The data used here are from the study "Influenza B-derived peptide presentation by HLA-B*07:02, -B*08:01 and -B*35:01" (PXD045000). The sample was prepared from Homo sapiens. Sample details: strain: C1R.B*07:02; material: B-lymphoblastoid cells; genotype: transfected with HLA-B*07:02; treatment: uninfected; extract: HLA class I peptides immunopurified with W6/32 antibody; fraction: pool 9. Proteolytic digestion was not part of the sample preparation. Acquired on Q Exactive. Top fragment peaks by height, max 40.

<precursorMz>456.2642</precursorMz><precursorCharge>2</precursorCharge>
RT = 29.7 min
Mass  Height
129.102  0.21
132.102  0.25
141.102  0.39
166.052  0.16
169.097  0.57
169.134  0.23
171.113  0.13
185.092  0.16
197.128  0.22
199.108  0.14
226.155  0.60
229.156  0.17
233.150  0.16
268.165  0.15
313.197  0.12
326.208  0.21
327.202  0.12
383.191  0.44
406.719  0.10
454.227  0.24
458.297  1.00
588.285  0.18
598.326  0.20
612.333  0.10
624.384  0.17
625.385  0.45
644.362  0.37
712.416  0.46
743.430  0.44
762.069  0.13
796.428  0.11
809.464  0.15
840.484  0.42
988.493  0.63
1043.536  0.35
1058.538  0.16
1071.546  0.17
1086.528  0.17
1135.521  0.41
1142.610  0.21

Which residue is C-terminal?
Leucine or isoleucine, i.e. L/I.

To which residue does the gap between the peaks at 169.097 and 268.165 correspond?
Gap: 99.068 | Match: valine (V) | Residue mass: 99.068

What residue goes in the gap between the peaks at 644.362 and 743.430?
It works out to 99.068, which fits valine (V) (residue mass 99.068).

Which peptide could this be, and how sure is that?
APVADPKTL [firm]

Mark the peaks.
458.297 -> y(4); 169.097 -> b(2); 383.191 -> internal PVAD; 743.430 -> y(7); 840.484 -> y(8); 141.102 -> a(2); 644.362 -> y(6); 132.102 -> y(1); 454.227 -> b(5); 233.150 -> y(2); 268.165 -> b(3); 327.202 -> internal PKT

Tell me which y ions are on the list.
y1, y2, y4, y6, y7 and y8.

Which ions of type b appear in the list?
b2, b3 and b5.

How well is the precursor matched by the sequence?
m/z (calc) = 456.2635; error = +1.6 ppm.

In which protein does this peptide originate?
Thyroid receptor-interacting protein 11 (TRIP11, Q15643), residues 880 to 888.